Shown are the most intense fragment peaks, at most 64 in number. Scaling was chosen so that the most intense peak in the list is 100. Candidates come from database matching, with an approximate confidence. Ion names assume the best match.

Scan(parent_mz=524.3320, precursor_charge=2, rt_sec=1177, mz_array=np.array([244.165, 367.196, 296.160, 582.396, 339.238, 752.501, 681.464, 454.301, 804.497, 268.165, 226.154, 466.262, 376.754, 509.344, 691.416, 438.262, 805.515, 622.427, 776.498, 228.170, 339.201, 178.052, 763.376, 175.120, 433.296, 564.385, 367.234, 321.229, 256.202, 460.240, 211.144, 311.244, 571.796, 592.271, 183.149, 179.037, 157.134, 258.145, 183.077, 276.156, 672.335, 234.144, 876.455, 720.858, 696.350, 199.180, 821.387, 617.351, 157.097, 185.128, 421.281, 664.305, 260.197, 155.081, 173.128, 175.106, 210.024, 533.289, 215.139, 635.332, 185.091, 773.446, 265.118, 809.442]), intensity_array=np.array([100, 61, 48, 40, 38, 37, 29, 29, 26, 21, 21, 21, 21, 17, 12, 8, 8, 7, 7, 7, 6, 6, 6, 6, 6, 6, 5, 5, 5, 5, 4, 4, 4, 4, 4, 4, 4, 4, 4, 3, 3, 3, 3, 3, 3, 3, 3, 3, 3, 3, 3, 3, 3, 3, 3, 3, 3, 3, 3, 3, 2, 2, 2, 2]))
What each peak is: 155.081 -> a(2) | 157.134 -> internal AI-CO | 183.077 -> b(2) | 183.149 -> internal PI-CO | 185.128 -> internal AI | 211.144 -> internal PI | 226.154 -> y(2)-H2O | 228.170 -> internal VK | 244.165 -> y(2) | 268.165 -> a(3) | 296.160 -> b(3) | 339.201 -> a(4) | 339.238 -> y(3)-H2O | 367.196 -> b(4) | 376.754 -> y(7) 2+ | 433.296 -> y(8) 2+ | 454.301 -> y(4) | 466.262 -> b(5) | 582.396 -> y(5) | 681.464 -> y(6) | 691.416 -> b(7) | 752.501 -> y(7) | 776.498 -> a(8) | 804.497 -> b(8)
Possible sequences: {"(pyro)-QAIAVKPIPK": "very high, 99%"}
Modified residues: cyclisation to pyroglutamate on the N-terminus; Elemental formula: C50H86N12O12; Intensity explained: 76%; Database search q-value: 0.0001

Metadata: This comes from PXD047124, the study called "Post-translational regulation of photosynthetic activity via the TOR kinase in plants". Taxon: Nicotiana benthamiana. Conditions of this sample: material: leaf; treatment: biotin labelling; extract: streptavidin enrichment of biotinylated proteins. Digestion was done with trypsin. Setup: Q Exactive, HCD.